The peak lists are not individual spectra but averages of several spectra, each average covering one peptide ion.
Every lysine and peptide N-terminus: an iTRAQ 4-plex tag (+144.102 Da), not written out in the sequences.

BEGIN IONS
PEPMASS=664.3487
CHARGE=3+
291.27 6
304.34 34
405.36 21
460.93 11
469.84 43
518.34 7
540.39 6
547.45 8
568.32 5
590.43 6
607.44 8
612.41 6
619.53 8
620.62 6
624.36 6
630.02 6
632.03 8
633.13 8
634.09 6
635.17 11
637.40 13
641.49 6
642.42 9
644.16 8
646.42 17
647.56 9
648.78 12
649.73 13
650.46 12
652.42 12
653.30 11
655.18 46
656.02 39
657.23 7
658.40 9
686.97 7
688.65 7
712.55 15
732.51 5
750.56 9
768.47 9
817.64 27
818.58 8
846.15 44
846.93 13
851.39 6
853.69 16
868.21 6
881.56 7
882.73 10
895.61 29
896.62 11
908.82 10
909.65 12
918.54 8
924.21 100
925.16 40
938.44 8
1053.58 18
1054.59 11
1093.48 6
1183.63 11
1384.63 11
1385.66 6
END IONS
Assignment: GVGPISLIGDESDFERR
Probability: 0.99
Mods: only the fixed ones
Chemical formula: C83[13C]3H139N24[15N]O29
Theoretical neutral mass: 1990.0242 Da
Explained intensity: 44%
Bond coverage: 12 of 16
Protein: Protein TIC110, chloroplastic (TIC110, Q8LPR9)
Position in protein: 403-419
Protein's organism: Arabidopsis thaliana
Assignments:
304.34 y4++
405.36 y6++
469.84 b9++
540.39 a5
568.32 b5
590.43 y4-NH3
607.44 y4
612.41 y10++
635.17 b12++
637.40 b6-H2O
655.18 b6
658.40 precursor-H2O+++
712.55 y12++
750.56 b7-H2O
768.47 b7
817.64 y14++
846.15 y15++
881.56 b8
895.61 y16++
908.82 b16++
1053.58 b10 or y8
1093.48 y9-NH3
1384.63 b13
1385.66 b13 iso1

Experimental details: This one is from Arabidopsis thaliana. Fragmentation type: CID. Fragment masses are of low resolution, good to about 0.5 m/z.